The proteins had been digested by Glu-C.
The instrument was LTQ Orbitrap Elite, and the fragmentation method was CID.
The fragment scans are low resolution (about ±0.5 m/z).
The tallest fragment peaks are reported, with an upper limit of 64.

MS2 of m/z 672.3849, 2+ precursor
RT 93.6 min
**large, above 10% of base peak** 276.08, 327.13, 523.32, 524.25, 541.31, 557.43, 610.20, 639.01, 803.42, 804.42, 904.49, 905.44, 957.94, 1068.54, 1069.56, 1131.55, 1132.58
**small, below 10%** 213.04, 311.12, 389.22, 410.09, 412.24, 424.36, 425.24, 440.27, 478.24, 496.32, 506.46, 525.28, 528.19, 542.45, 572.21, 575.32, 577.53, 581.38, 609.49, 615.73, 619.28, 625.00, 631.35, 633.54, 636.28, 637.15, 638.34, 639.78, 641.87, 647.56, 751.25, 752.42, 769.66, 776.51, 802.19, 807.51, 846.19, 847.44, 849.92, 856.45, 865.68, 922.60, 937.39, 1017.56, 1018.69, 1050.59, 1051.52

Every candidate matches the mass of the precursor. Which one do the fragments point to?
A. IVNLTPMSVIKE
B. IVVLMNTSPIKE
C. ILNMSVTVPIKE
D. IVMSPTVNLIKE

Option A. Per candidate, the matched b and y ions number 16 for A, 7 for B, 4 for C and 7 for D.

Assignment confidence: very strong
Marked peaks:
b2	213.04
y2	276.08
b3	327.13
y3	389.22
a4	412.24
b4	440.27
b5-H2O	523.32
b5-NH3	524.25
b5-NH3 iso1	525.28
b5	541.31
b5 iso1	542.45
y10-H2O(2+) or y5-H2O	557.43
y5	575.32
b6	638.34
b7-NH3	752.42
y7	803.42
y7 iso1	804.42
b8	856.45
y8	904.49
y8 iso1	905.44
y9	1017.56
y9 iso1	1018.69
b10-H2O	1050.59
b10	1068.54
b10 iso1	1069.56
y10	1131.55
y10 iso1	1132.58